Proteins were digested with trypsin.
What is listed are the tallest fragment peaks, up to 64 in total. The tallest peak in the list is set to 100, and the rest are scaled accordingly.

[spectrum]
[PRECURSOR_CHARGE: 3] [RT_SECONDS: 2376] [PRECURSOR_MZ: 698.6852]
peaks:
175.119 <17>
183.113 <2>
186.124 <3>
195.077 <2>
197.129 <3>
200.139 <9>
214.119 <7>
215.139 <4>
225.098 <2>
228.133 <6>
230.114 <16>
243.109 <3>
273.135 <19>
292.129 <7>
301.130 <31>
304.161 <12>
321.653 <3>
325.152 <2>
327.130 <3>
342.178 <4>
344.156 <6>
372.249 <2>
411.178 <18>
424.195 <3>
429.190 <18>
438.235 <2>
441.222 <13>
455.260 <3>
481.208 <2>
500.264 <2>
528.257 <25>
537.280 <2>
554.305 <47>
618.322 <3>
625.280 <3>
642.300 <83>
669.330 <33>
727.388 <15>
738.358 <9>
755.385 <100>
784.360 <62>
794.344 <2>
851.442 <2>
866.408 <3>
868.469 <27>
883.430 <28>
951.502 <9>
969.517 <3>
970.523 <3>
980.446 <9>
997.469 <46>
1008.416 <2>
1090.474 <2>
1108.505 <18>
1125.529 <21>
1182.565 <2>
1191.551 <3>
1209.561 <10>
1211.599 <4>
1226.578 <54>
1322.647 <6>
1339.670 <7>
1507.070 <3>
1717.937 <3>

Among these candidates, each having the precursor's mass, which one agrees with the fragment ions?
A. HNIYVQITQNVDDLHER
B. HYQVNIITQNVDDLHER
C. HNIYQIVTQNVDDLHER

B fits best.

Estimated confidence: confident
Identified fragments: y1 175.119, internal-VN-CO 186.124, internal-IT-H2O 197.129, internal-QV-CO 200.139, internal-VN 214.119, internal-IT 215.139, internal-QV 228.133, internal-TQ 230.114, internal-QN 243.109, a2 273.135, internal-YQ 292.129, b2 301.130, y2 304.161, b5^2+ 321.653, internal-QVN 342.178, internal-TQN 344.156, b3-H2O 411.178, y3-NH3 424.195, b3 429.190, y3 441.222, internal-QVNI 455.260, internal-DDLH 481.208, a4 500.264, b4 528.257, y4-NH3 537.280, y4 554.305, b5-NH3 625.280, b5 642.300, y5 669.330, a6 727.388, b6-NH3 738.358, b6 755.385, y6 784.360, b7-NH3 851.442, y7-NH3 866.408, b7 868.469, y7 883.430, b8-H2O 951.502, b8 969.517, b8 isotope 970.523, y8-NH3 980.446, y8 997.469, y9-NH3 1108.505, y9 1125.529, y10-NH3 1209.561, y10 1226.578, y11-NH3 1322.647, y11 1339.670